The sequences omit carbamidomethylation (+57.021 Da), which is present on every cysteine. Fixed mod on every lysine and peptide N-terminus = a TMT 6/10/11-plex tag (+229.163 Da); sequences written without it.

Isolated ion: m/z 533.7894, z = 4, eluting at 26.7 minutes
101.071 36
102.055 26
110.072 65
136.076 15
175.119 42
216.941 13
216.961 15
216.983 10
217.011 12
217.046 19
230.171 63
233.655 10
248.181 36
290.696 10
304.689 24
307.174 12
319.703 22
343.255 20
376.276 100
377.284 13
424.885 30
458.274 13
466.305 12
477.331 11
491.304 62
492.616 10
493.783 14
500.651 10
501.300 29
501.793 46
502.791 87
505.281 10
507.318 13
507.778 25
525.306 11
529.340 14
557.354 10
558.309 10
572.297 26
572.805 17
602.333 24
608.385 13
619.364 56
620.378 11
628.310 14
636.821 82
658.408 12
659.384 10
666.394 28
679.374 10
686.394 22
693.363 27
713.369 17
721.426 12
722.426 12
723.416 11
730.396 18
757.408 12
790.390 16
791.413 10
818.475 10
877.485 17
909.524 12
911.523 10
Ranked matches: {"LWHPNHEELQQDK": "almost certain"}
Elemental formula: C90[13C]8H148N24[15N]2O27; Theoretical neutral mass: 2131.1216 Da; Error: +3.2 ppm; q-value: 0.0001; Protein match: Transcriptional adapter 1 (Tada1, Q5BJQ7); Protein positions: 308-320; Measured neutral mass: 2131.128 Da; Order not fixed by the main ion series: P4-N5
What each peak is: 101.071 = imm(Q), 102.055 = imm(E), 110.072 = imm(H), 230.171 = cleaved tag, 343.255 = b1, 376.276 = y1, 424.885 = b8 3+, 491.304 = y2, 507.778 = b6 2+, 529.340 = b2, 572.297 = b7 2+, 602.333 = y3-NH3, 619.364 = y3, 628.310 = b8-NH3 2+, 636.821 = b8 2+, 666.394 = b3, 693.363 = b9 2+, 730.396 = y4-NH3, 877.485 = b5

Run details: Sample origin: Rattus norvegicus. Conditions of this sample: material: adenohypophysis; multiplexed conditions: negative control and GnRH (gonadorelin) treated. Enzyme: trypsin. Instrument = Q Exactive HF; fragmentation = HCD.